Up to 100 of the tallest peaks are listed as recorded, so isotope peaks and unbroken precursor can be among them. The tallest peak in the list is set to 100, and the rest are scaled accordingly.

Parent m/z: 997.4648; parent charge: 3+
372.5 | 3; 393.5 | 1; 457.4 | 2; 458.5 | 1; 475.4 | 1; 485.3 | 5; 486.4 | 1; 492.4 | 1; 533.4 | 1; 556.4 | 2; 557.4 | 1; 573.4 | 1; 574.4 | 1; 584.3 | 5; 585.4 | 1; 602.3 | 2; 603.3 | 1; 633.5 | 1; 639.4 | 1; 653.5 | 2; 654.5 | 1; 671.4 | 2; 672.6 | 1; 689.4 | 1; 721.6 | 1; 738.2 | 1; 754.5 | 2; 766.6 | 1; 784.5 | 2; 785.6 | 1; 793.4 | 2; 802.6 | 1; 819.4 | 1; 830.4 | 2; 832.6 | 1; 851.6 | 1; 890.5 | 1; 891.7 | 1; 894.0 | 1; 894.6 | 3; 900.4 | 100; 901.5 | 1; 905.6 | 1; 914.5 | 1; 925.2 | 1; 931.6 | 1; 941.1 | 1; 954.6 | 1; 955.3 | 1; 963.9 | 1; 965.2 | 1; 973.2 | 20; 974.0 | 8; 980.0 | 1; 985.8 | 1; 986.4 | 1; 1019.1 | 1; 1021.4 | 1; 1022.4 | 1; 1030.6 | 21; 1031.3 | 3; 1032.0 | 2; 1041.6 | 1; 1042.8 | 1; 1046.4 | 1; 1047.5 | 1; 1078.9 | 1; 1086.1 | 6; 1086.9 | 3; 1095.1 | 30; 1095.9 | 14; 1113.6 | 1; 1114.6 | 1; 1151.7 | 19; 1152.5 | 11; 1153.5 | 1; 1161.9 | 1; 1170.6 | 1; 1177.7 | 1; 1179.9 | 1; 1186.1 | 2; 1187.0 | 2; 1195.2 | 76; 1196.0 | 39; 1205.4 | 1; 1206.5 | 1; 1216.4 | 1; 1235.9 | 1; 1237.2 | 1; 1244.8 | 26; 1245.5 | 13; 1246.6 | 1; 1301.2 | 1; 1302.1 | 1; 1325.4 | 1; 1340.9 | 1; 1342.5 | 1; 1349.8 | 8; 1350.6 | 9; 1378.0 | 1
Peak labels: 485.3: b4-H2O | 486.4: b4-H2O M+1 | 584.3: b5-H2O | 585.4: b5-H2O M+1 | 671.4: b6-H2O | 900.4: y23³⁺ | 973.2: y16²⁺ | 1030.6: y17²⁺ | 1086.1: y18-H2O²⁺ | 1095.1: y18²⁺ | 1151.7: y19²⁺ | 1195.2: y20²⁺ | 1244.8: y21²⁺ | 1349.8: y23²⁺
Rank 1: EYPIVSIEDPFDQDHWEAWSNITAK, 99%
Molecular formula: C137H192N32O44
Calculated mass: 2989.3770 Da
Precursor error: -1.5 ppm
Source protein: Enolase (BEMITA_LOCUS13484, A0A7S5HG60)
Location: 287-311
Protein's organism: Bemisia tabaci
Order not fixed by the main ion series: E1-Y2, P3-I4, P10-K25

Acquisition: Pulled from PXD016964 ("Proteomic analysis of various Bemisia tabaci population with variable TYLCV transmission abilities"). Organism: Bemisia tabaci. The sample: material: whole adult insects; medium: cotton seedlings. The sample was digested using trypsin. Instrument for these spectra: LTQ Orbitrap Velos. MS2 resolution: low (0.5 m/z tolerance).